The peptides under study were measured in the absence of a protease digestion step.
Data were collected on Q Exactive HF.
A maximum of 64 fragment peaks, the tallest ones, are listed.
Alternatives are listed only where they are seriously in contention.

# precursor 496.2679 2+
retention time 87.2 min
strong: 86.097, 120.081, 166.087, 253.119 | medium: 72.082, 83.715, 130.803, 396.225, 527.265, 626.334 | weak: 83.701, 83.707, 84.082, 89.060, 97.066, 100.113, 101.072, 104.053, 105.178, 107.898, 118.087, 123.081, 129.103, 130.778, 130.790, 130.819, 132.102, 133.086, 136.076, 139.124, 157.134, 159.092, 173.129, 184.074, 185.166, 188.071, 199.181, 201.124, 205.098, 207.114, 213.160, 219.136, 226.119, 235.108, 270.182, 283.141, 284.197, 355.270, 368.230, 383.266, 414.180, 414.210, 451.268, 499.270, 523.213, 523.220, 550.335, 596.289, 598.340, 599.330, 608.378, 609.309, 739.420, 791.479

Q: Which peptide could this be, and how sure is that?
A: MPQGLVISF
Estimated probability: 99%

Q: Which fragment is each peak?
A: 72.082 is imm. V, 86.097 is imm. L/I, 101.072 is imm. Q, 104.053 is imm. M, 120.081 is imm. F, 166.087 is y1, 173.129 is internal-IS-CO, 185.166 is internal-LV-CO, 201.124 is internal-IS, 213.160 is internal-LV, 226.119 is internal-PQ, 235.108 is y2-H2O, 253.119 is y2, 270.182 is internal-GLV, 283.141 is internal-PQG, 383.266 is internal-GLVI, 396.225 is internal-PQGL, 414.180 is b4, 499.270 is a5, 527.265 is b5, 598.340 is a6, 608.378 is internal-PQGLVI, 609.309 is b6-NH3, 626.334 is b6, 739.420 is b7

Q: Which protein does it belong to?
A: Mitotic checkpoint serine/threonine-protein kinase BUB1 (BUB1, O43683), residues 889 to 897.